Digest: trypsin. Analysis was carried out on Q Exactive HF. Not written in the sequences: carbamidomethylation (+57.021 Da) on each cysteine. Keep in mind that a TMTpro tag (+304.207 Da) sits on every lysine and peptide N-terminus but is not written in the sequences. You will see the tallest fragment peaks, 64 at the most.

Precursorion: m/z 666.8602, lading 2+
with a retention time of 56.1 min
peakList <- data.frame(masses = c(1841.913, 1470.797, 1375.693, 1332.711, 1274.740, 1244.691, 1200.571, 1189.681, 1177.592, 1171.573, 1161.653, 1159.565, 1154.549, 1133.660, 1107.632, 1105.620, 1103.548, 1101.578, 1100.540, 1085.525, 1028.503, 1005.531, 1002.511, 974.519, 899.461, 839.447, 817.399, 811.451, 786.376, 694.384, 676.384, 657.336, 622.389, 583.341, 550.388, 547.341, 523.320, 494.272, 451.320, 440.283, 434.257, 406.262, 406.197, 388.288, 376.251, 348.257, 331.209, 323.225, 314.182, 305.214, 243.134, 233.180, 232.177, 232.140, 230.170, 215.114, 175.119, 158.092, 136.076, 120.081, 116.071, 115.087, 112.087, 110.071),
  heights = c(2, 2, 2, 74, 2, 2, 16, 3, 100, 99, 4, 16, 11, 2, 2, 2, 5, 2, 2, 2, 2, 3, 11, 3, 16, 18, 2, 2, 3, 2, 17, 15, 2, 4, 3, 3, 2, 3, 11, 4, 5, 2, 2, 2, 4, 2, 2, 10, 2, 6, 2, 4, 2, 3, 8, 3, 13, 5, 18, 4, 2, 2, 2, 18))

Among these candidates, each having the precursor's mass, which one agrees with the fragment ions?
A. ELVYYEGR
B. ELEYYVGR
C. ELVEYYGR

B, i.e. ELEYYVGR. Matched b and y ions per candidate: 7 for A, 13 for B and 7 for C.

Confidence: confident, 99%
Marked peaks: 112.087 imm R-NH3, 136.076 imm Y, 158.092 y1-NH3, 175.119 y1, 215.114 y2-NH3, 232.140 y2, 305.214 cleaved tag, 314.182 y3-NH3, 331.209 y3, 406.197 int. LEY, 406.262 a1, 434.257 b1, 494.272 y4, 547.341 b2, 657.336 y5, 676.384 b3, 786.376 y6, 811.451 a4, 839.447 b4, 899.461 y7, 974.519 a5, 1002.511 b5, 1101.578 b6, 1332.711 precursor